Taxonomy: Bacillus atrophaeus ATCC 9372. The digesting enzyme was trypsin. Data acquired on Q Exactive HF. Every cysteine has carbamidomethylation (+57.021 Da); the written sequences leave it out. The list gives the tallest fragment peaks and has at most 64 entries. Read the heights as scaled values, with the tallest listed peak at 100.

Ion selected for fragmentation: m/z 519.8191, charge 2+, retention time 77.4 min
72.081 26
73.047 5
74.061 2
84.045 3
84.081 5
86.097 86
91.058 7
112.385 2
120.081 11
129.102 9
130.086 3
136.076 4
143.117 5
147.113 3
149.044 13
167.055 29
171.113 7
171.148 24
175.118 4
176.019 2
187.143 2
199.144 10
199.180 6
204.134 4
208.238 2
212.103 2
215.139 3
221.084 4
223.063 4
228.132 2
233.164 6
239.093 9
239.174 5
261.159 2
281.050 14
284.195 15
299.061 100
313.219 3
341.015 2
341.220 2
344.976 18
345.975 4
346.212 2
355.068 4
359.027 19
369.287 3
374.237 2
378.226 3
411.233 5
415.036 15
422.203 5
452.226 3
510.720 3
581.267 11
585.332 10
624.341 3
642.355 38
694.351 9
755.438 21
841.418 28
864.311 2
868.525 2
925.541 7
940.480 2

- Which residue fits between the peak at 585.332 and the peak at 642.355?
  Spacing 57.023 -> glycine (G), residue mass 57.021.

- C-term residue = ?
  Lysine, symbol K.

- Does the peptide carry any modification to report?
  No reportable modification.

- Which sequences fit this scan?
  IGIIGPNGIGK [secure, 99%]

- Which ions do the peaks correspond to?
  84.081 imm(K-NH3) | 86.097 imm(L/I) | 129.102 y1-H2O | 130.086 y1-NH3 | 143.117 a2 | 147.113 y1 | 171.113 b2 | 204.134 y2 | 228.132 GIG internal | 284.195 b3 | 341.220 GIIG internal | 374.237 y4 | 378.226 y8 2+ | 585.332 y6 | 642.355 y7 | 755.438 y8 | 868.525 y9 | 925.541 y10

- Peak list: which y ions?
  y1, y2, y4, y6, y7, y8, y9 and y10.

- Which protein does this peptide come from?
  ABC protein involved in RecA-independent precise excision of transposons (BATR1942_01285, A0ABN3Z5H3), residues 347 to 357.

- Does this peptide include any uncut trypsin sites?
  None.